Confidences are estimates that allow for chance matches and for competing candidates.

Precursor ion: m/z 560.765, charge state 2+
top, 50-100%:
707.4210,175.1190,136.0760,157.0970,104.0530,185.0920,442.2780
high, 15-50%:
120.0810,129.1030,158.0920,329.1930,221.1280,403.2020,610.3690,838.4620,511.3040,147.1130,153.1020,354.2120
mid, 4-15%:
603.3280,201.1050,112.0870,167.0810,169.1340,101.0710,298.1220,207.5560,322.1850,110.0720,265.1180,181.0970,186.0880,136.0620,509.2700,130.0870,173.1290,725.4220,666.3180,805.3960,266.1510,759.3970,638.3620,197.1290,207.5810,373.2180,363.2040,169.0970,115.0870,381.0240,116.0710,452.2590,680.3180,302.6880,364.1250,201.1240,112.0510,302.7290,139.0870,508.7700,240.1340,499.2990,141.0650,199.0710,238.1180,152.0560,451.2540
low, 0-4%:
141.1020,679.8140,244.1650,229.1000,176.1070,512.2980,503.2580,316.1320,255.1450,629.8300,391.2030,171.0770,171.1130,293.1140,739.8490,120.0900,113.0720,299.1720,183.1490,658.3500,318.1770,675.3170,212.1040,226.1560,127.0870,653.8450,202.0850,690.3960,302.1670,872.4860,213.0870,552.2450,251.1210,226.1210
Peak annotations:
y1 +R: 175.1190
y4 +PAV: 442.2780
y7 +PVS(ph): 805.3960
y7^2+: 403.2020
b2 +SP: 185.0920
b3 +M: 316.1320
y1-NH3: 158.0920
y5-H3PO4: 511.3040
y6-H3PO4: 610.3690
y7-H3PO4: 707.4210
y7-H3PO4^2+: 354.2120
y8-H3PO4: 838.4620
b2-H2O: 167.0810
b3-H2O: 298.1220
a2: 157.0970
int(PA-CO): 141.1020
int(PA): 169.0970
int(PV-CO): 169.1340
int(AV): 171.1130
int(PV): 197.1290
int(PM-CO): 201.1050
int(PM): 229.1000
int(PVS(ph)): 364.1250
imm(M): 104.0530
imm(R-NH3): 112.0870
Peptide candidates:
1) SPMPVS(ph)PAVR [0.99]
PTMs: phosphorylation on S6; Formula: C45H78N13O16PS; Monoisotopic mass: 1119.5148 Da; Share of listed intensity explained: 51%; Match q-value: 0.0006; Organism: Neurospora crassa

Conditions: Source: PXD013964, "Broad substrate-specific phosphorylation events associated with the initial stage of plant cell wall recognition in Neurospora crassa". Organism of origin: Neurospora crassa. Sample conditions: strain: FGSC 2489; genotype: wild type; medium: Vogel's salts, pre-grown on 2% sucrose; treatment: glucomannodextrins; dose: 2 mM; time: 2 minute; extract: IMAC phosphopeptide enrichment. Peptides were generated by digestion with trypsin. The instrument was Q Exactive.